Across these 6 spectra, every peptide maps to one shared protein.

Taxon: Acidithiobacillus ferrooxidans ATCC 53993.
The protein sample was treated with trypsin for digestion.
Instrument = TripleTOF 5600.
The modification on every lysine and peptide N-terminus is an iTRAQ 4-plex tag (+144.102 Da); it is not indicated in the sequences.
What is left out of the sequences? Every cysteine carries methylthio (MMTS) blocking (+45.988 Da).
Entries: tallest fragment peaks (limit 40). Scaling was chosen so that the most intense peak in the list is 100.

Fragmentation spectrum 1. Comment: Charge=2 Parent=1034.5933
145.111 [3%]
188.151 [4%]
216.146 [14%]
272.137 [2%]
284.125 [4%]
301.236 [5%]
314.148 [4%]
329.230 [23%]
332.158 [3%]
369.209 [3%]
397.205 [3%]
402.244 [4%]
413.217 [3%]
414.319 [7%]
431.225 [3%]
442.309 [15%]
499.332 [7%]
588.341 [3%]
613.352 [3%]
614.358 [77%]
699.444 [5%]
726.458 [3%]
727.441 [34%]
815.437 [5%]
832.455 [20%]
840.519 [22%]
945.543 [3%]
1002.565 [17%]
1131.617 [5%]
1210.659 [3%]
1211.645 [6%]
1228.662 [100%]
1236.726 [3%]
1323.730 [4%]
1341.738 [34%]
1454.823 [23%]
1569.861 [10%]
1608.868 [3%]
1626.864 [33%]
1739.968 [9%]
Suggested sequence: ALLGDILPEGLPFSVINR
Assignment confidence: 0.99
Runners-up: none
Peak identities: 188.151 is a1, 216.146 is b1, 272.137 is y2-NH3, 301.236 is a2, 314.148 is internal-PFS-H2O, 329.230 is b2, 332.158 is internal-PFS, 397.205 is internal-LPEG, 402.244 is y3, 414.319 is a3, 431.225 is internal-PFSV, 442.309 is b3, 499.332 is b4, 588.341 is y5, 614.358 is b5, 699.444 is a6, 727.441 is b6, 815.437 is y7-NH3, 832.455 is y7, 840.519 is b7, 945.543 is y8, 1002.565 is y9, 1131.617 is y10, 1210.659 is y11-H2O, 1211.645 is y11-NH3, 1228.662 is y11, 1236.726 is b11, 1323.730 is y12-H2O, 1341.738 is y12, 1454.823 is y13, 1569.861 is y14, 1608.868 is y15-H2O, 1626.864 is y15, 1739.968 is y16

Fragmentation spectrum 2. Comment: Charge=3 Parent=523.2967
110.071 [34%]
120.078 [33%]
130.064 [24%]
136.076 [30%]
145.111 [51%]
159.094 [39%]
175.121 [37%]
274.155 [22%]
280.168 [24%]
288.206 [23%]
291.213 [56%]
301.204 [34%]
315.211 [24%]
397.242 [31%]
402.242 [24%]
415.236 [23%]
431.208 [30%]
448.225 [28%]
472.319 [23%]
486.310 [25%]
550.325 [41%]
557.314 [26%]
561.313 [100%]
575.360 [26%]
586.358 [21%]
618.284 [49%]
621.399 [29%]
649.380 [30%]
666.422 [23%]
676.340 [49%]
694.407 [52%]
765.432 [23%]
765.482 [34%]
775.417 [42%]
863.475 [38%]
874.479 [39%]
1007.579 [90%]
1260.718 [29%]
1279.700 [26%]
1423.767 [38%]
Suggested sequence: YNKVVDIWSR
Assignment confidence: 0.99
Runners-up: none
Peak identities: 136.076 is immonium Y, 145.111 is tag ion, 159.094 is immonium W, 175.121 is y1, 397.242 is b4++, 431.208 is y3-NH3, 448.225 is y3, 561.313 is y4, 666.422 is a3, 676.340 is y5, 694.407 is b3, 775.417 is y6, 874.479 is y7, 1007.579 is b6, 1260.718 is y9

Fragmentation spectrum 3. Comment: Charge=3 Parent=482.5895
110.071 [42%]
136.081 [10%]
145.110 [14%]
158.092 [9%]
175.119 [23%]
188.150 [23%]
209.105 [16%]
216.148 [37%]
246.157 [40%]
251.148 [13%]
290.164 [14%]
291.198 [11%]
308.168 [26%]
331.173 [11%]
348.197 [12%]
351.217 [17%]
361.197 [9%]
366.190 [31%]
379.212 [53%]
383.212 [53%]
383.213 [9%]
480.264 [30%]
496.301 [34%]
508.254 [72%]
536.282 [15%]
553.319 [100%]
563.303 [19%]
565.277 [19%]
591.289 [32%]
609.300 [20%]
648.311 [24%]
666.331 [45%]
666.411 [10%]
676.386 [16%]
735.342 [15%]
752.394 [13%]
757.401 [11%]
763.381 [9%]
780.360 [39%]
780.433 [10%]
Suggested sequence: AYETGNLGLHAR
Assignment confidence: 0.99
Runners-up: none
Peak identities: 110.071 is immonium H, 145.110 is tag ion, 158.092 is y1-NH3, 175.119 is y1, 188.150 is a1, 209.105 is internal-HA, 216.148 is b1, 246.157 is y2, 351.217 is a2, 361.197 is b2-H2O, 366.190 is y3-NH3, 379.212 is b2, 383.213 is y3, 480.264 is a3, 496.301 is y4, 508.254 is b3, 553.319 is y5, 591.289 is b4-H2O, 609.300 is b4, 648.311 is b5-H2O, 666.331 is b5, 666.411 is y6, 780.360 is b6, 780.433 is y7

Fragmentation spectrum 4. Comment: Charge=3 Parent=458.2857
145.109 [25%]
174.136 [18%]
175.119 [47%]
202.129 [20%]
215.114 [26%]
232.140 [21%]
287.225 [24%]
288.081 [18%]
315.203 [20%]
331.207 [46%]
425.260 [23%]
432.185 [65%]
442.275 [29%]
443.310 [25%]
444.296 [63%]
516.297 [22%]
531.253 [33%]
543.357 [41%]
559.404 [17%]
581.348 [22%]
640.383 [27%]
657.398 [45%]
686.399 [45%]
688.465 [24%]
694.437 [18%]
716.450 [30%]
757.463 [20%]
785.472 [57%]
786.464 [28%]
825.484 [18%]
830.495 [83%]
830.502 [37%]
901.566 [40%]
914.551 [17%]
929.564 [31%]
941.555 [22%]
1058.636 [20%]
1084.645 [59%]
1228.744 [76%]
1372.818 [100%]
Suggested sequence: GLKENVIVGR
Assignment confidence: 0.99
Runners-up: none
Peak identities: 145.109 is tag ion, 174.136 is a1, 175.119 is y1, 202.129 is b1, 215.114 is y2-NH3, 232.140 is y2, 331.207 is y3, 444.296 is y4, 543.357 is y5, 640.383 is y6-NH3, 657.398 is y6, 716.450 is b4, 830.495 is b5, 901.566 is a6, 929.564 is b6, 1058.636 is y8

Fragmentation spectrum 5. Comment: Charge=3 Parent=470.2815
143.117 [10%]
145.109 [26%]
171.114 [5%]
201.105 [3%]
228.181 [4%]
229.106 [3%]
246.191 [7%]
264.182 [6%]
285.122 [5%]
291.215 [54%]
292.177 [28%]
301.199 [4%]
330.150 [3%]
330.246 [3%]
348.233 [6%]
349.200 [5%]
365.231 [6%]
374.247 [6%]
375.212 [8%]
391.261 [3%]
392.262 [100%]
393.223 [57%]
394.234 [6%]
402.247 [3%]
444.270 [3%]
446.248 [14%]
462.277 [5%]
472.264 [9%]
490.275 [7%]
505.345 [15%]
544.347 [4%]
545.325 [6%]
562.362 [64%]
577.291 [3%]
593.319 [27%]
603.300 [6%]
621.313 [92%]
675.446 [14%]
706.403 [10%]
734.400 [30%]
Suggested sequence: FTPMLLGITK
Assignment confidence: 0.99
Runners-up: none
Peak identities: 145.109 is tag ion, 264.182 is a1, 291.215 is y1, 292.177 is b1, 330.150 is internal-TPM, 365.231 is a2, 374.247 is y2-H2O, 375.212 is b2-H2O, 392.262 is y2, 393.223 is b2, 462.277 is a3, 472.264 is b3-H2O, 490.275 is b3, 505.345 is y3, 562.362 is y4, 593.319 is a4, 603.300 is b4-H2O, 621.313 is b4, 675.446 is y5, 706.403 is a5, 734.400 is b5

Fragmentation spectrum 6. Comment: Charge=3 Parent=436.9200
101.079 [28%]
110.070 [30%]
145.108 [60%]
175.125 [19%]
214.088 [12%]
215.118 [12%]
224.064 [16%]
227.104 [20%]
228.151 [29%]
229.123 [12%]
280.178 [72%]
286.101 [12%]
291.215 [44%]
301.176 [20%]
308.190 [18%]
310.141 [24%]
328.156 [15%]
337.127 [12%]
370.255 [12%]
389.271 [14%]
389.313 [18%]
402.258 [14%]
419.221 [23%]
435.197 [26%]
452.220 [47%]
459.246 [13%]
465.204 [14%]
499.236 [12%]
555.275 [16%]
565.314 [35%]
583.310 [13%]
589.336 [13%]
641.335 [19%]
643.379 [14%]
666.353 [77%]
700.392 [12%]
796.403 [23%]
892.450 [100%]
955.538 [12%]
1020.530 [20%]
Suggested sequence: KPETINYR
Assignment confidence: 0.99
Runners-up: none
Peak identities: 145.108 is tag ion, 389.313 is a1, 435.197 is y3-NH3, 452.220 is y3, 555.275 is internal-PETIN, 565.314 is y4, 666.353 is y5, 892.450 is y7

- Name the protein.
  DNA-directed RNA polymerase subunit beta' (rpoC, A0A179B8W5).

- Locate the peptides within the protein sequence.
  KPETINYR (40-47), AYETGNLGLHAR (536-547), ALLGDILPEGLPFSVINR (564-581), YNKVVDIWSR (666-675), FTPMLLGITK (1289-1298), GLKENVIVGR (1333-1342).

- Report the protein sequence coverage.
  covered=68; length=1384 residues; coverage=5%